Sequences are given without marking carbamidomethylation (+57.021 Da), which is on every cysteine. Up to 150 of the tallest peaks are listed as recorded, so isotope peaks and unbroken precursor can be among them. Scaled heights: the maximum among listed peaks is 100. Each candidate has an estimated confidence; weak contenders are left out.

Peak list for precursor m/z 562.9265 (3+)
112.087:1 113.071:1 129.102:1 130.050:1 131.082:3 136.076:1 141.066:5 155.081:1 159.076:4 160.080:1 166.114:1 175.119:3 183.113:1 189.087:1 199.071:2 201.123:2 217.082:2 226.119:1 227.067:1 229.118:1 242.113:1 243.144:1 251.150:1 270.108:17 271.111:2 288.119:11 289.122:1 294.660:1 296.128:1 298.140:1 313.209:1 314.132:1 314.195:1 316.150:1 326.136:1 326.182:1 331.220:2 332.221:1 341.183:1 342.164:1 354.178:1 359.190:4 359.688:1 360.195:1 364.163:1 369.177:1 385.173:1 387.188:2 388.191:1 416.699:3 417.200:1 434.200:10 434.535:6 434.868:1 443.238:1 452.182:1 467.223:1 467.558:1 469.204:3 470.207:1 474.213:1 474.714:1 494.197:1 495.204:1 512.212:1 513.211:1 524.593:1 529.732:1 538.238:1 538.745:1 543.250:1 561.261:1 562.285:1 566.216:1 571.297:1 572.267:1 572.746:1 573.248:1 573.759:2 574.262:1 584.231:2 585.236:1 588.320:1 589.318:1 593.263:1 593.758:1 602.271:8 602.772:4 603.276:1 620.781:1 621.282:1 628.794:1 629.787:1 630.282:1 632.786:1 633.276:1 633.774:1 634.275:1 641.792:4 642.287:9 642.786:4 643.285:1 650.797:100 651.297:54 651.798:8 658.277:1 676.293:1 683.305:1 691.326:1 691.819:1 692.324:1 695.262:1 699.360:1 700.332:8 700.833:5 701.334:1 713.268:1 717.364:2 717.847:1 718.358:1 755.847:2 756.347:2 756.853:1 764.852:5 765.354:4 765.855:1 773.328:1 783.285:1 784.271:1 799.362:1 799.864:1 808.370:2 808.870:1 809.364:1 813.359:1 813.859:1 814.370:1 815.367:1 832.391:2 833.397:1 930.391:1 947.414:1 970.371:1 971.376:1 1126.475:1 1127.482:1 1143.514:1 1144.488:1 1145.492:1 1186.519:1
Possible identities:
* ASEVPGAQDDEQERR (prob. 99%)
Mods: none; Monoisotopic mass: 1685.7605 Da; Cleavages seen: 13 of 14; Order taken from the database: Q12-E13
Peaks accounted for: 112.087 = Imm-R-NH3 | 131.082 = a2 | 141.066 = b2-H2O | 155.081 = internal PG | 159.076 = b2 | 160.080 = b2 iso1 | 166.114 = y2^2 | 175.119 = y1 | 189.087 = internal SE-CO | 199.071 = internal SE-H2O | 201.123 = internal EV-CO | 217.082 = internal SE | 226.119 = internal PGA | 229.118 = internal EV | 270.108 = b3-H2O | 271.111 = b3-H2O iso1 | 288.119 = b3 | 289.122 = b3 iso1 | 298.140 = internal SEV-H2O | 313.209 = y2-H2O | 314.195 = y2-NH3 | 316.150 = internal SEV | 331.220 = y2 | 332.221 = y2 iso1 | 354.178 = internal PGAQ | 359.190 = y5^2 | 359.688 = y5^2 iso1 | 369.177 = b4-H2O | 387.188 = b4 | 388.191 = b4 iso1 | 416.699 = y6^2 | 417.200 = y6^2 iso1 | 443.238 = y3-NH3 | 467.223 = y12^3 | 467.558 = y12^3 iso1 | 469.204 = internal PGAQD | 470.207 = internal PGAQD iso1 | 474.213 = y7^2 | 474.714 = y7^2 iso1 | 529.732 = y8-NH3^2 | 538.238 = y8^2 | 538.745 = y8^2 iso1 | 543.250 = internal EQER | 571.297 = y4-NH3 | 573.759 = y9^2 | 574.262 = y9^2 iso1 | 584.231 = internal PGAQDD | 585.236 = internal PGAQDD iso1 | 588.320 = y4 | 589.318 = y4 iso1 | 593.263 = y10-H2O^2 | 593.758 = y10-NH3^2 | 602.271 = y10^2 | 602.772 = y10^2 iso1 | 603.276 = y10^2 iso2 | 641.792 = y11-H2O^2 | 642.287 = y11-NH3^2 | 642.786 = y11-NH3^2 iso1 | 643.285 = y11-NH3^2 iso2 | 650.797 = y11^2 | 651.297 = y11^2 iso1 | 651.798 = y11^2 iso2 | 691.326 = y12-H2O^2 | 691.819 = y12-NH3^2 | 692.324 = y12-NH3^2 iso1 | 699.360 = y5-H2O | 700.332 = y12^2 | 700.833 = y12^2 iso1 | 701.334 = y12^2 iso2 | 717.364 = y5 | 755.847 = y13-H2O^2 | 756.347 = y13-H2O^2 iso1 | 756.853 = y13-H2O^2 iso2 | 764.852 = y13^2 | 765.354 = y13^2 iso1 | 765.855 = y13^2 iso2 | 799.362 = y14-H2O^2 | 799.864 = y14-H2O^2 iso1 | 808.370 = y14^2 | 808.870 = y14^2 iso1 | 809.364 = y14^2 iso2 | 815.367 = y6-NH3 | 832.391 = y6 | 833.397 = y6 iso1 | 930.391 = y7-NH3 | 947.414 = y7

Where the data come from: Recorded for this sample: run type: standard. Tandem mass spectra were obtained by HCD. Source: synthetic peptides.